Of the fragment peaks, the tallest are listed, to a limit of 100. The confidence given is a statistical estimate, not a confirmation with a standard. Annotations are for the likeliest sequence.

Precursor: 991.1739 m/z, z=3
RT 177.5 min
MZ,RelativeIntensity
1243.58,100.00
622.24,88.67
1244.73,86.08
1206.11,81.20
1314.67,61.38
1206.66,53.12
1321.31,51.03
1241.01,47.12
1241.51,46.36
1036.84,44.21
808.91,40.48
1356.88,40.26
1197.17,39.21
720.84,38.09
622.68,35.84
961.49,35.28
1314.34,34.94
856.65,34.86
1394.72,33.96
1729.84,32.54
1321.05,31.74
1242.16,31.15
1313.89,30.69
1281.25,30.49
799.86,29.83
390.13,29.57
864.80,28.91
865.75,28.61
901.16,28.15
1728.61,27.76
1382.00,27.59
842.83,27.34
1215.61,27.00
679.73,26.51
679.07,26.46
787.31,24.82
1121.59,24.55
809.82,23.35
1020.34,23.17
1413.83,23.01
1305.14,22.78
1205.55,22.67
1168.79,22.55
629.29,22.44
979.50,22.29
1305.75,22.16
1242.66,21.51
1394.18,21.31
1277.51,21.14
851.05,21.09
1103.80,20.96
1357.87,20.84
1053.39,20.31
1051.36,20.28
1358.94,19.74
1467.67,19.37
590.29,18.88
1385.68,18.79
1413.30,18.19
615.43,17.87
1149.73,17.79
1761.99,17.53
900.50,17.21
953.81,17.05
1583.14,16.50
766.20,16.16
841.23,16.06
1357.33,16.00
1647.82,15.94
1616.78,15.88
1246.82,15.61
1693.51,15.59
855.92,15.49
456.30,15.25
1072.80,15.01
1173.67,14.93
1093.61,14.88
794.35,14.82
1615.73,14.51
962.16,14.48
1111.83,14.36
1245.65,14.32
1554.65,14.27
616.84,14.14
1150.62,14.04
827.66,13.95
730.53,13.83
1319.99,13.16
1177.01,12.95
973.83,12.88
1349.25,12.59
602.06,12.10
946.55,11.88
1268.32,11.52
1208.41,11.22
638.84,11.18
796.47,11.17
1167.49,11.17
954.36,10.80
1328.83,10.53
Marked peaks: y9 (1121.59), y13 (1615.73), y13++ (808.91), y14++ +L (864.80), y17++ +TNQ (1036.84), y18++ +N (1093.61), b9 (900.50), b12 +TNQ (1243.58), b12++ (622.24), b13 +L (1356.88), b13++ (679.07), b25++ (1413.30), y5-NH3 (590.29), b12 13C (1244.73), y13 13C (1616.78)
Proposed peptide: [Acetyl]-MAGKATALNTNQLFAYLNREDIAEFK (0.90)
Modifications: acetylation on the N-terminus; Elemental formula: C132H207N35O41S; Precursor error: +3.0 ppm; Explained intensity: 23%; Bonds covered: 6 of 25; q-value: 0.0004; Precursor neutral mass: 2970.500 Da

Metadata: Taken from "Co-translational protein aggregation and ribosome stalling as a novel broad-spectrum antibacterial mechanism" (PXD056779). The sample under study is from Escherichia coli. Conditions of this sample: material: cells. Protein cleavage by trypsin. Source instrument: LTQ Orbitrap Elite. Fragments were measured at unit resolution, so match them within 0.5 m/z.